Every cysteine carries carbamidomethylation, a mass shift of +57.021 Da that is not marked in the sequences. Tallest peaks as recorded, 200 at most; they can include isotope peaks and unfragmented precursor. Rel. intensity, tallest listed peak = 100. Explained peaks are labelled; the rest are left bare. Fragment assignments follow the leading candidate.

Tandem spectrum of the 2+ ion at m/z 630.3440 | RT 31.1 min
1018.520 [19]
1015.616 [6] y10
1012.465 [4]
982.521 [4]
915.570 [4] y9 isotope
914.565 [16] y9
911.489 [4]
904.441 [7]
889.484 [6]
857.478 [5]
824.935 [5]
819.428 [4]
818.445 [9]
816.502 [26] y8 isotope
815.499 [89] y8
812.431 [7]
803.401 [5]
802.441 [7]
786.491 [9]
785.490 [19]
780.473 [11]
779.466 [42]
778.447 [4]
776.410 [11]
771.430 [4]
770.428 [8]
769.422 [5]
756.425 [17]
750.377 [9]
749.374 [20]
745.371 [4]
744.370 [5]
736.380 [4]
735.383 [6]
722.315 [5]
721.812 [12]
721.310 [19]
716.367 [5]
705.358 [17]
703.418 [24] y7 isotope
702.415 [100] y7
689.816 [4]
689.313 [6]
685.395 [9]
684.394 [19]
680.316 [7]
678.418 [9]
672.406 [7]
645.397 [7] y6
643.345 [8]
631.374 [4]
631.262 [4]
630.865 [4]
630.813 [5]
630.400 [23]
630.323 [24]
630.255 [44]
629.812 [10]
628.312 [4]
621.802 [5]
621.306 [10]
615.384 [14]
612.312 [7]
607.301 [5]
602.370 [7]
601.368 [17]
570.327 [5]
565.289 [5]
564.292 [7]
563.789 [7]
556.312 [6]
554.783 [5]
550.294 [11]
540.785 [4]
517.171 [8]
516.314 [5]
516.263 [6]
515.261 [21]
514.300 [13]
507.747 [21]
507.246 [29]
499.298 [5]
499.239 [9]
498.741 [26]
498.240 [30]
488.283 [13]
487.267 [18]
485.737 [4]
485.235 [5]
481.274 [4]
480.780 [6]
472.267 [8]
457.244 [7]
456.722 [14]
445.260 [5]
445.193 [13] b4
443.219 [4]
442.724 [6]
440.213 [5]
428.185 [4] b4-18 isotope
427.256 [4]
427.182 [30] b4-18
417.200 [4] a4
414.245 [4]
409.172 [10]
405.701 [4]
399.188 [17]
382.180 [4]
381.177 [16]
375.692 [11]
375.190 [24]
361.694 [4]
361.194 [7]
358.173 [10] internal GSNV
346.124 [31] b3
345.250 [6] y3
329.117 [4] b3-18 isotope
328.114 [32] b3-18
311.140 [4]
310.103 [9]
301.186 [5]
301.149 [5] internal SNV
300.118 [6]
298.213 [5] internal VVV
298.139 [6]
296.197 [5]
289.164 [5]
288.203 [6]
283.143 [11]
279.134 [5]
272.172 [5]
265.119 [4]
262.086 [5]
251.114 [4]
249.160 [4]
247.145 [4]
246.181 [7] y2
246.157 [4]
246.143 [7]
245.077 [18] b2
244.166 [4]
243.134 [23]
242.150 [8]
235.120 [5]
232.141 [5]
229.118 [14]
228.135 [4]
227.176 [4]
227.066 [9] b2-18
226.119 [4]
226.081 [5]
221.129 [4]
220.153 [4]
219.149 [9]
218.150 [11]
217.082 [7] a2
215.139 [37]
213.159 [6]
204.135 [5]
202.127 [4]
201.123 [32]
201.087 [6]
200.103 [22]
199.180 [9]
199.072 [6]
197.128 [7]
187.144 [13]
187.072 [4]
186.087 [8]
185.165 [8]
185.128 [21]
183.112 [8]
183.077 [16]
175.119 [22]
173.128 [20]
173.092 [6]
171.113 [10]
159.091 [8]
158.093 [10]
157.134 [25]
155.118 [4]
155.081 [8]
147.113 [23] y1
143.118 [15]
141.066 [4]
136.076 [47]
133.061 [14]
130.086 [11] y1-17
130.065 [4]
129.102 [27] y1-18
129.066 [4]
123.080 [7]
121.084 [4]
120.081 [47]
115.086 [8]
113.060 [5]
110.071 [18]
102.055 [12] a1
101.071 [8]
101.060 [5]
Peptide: EDTVIGSNVVVK (99%)
Modifications: none
Error: -2.7 ppm
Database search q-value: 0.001
Residues the ladder does not order: E1-D2, S7-V9

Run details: For digestion, trypsin was used. The fragmentation method was HCD, and the measurements were made on Orbitrap Exploris 480.